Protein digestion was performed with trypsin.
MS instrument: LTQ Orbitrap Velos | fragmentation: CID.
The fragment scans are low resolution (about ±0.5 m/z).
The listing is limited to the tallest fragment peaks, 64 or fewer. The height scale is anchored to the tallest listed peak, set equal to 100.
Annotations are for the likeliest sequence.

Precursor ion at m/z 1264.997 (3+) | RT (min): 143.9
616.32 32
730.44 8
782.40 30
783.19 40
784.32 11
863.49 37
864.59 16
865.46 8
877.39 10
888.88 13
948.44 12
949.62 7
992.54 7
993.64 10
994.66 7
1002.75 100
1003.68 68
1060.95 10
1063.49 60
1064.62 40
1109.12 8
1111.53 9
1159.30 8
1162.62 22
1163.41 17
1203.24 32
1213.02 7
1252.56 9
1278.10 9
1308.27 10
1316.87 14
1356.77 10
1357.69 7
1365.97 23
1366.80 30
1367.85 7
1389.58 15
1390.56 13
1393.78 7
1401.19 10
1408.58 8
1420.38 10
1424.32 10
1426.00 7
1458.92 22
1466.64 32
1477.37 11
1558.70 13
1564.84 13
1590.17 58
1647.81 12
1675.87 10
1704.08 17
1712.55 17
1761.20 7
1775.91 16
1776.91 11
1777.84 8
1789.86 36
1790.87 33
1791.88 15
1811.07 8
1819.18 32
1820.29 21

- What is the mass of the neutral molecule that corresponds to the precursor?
  3791.969 Da. Working: subtract the proton mass 1.00728 from the m/z, then multiply by 3.

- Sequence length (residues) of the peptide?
  Residues: 29.

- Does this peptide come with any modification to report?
  Yes. To report: a TMT 6/10/11-plex tag on the N-terminus, N-ethylmaleimide on C16 and a TMT 6/10/11-plex tag on K21.

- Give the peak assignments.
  [(1002.75, "y14^2"), (1063.49, "b8"), (1064.62, "b8 13C"), (863.49, "y7"), (1789.86, "b15"), (1790.87, "b15 13C"), (616.32, "b4"), (782.40, "y11^2"), (1365.97, "y21^2"), (1162.62, "b9"), (1458.92, "y23^2"), (864.59, "y7 13C"), (1775.91, "y13"), (1389.58, "b11"), (1558.70, "b13-17"), (1390.56, "b11 13C"), (948.44, "b7"), (1776.91, "y13 13C"), (993.64, "y14-18^2"), (877.39, "b6"), (1356.77, "y21-18^2"), (1401.19, "b21^2"), (1252.56, "y19^2"), (730.44, "b5"), (1159.30, "y17^2"), (992.54, "y8"), (949.62, "b7 13C")]

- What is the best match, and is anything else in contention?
  (tmt)-GLTDNFADVQVSVVDC(nem)PDLTK(tmt)EPFTFPVR
Match confidence: near certain

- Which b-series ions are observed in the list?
  b4, b5, b6, b7, b8, b9, b11, b15 and b21.

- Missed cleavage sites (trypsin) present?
  Missed cleavages: 1; C-terminal to K21.

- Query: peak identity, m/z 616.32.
  That's b4 at m/z 616.32, in other words the first 4 residues (GLTD), charge 1+.